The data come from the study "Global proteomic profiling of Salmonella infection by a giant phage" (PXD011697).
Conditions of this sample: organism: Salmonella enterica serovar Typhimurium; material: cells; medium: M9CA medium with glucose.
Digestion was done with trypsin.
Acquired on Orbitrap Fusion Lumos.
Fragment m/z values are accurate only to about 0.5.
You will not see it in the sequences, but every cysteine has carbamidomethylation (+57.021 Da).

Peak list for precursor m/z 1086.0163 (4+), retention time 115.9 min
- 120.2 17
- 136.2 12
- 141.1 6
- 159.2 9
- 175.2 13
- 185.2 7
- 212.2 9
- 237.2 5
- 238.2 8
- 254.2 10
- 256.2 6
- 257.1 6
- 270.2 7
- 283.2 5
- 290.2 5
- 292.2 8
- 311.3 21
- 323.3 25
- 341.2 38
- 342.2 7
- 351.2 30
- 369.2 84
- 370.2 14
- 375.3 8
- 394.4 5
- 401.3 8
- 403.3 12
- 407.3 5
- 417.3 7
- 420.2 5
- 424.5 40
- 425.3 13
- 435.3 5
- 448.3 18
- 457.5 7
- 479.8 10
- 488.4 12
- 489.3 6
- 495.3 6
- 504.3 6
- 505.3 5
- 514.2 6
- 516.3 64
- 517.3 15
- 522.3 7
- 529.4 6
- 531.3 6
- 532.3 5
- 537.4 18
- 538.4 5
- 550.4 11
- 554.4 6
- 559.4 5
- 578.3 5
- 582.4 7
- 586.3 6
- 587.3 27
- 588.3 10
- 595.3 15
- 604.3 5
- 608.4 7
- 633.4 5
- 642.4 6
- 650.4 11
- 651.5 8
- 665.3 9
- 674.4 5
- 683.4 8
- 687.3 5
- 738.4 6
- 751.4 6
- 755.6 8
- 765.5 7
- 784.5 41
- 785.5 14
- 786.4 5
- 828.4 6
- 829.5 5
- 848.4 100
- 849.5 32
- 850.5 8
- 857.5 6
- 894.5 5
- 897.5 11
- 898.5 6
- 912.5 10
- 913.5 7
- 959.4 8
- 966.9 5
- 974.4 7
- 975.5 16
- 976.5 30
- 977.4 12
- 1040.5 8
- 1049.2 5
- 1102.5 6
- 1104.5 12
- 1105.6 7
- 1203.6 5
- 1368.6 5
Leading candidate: QASVFAPNVLILDQNMTPSAFFPSSYFTYQQPGVM(+15.99)SADR
Chance of being right: 0.90
Modified residues: oxidation on M35
Chemical formula: C196H290N48O60S2
Theoretical neutral mass: 4340.0558 Da
Precursor error: -4.5 ppm
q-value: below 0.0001
Observed mass: 4340.036 Da
Order not shown by the fragments: Q1-A6, N8-F22, P23-F27, T28-Y29, G33-V34, S36-A37
Matched peaks:
m/z 120.2: imm(F)
m/z 136.2: imm(Y)
m/z 175.2: y1
m/z 270.2: b3-NH3
m/z 290.2: y2
m/z 351.2: b7++
m/z 369.2: b4-NH3
m/z 370.2: b4-NH3 M+1
m/z 448.3: y4
m/z 516.3: b5-NH3
m/z 517.3: b5-NH3 M+1
m/z 578.3: y5-NH3
m/z 586.3: b6-H2O
m/z 587.3: b6-NH3
m/z 588.3: b6-NH3 M+1
m/z 595.3: y5
m/z 604.3: b6
m/z 683.4: b7-H2O
m/z 751.4: y7
m/z 848.4: y8
m/z 849.5: y8 M+1
m/z 897.5: b9-NH3
m/z 898.5: b9-NH3 M+1
m/z 959.4: y9-NH3
m/z 975.5: y17++
m/z 976.5: y9
m/z 977.4: y9 M+1
m/z 1040.5: b20-H2O++
m/z 1104.5: y10
m/z 1105.6: y10 M+1
m/z 1368.6: y12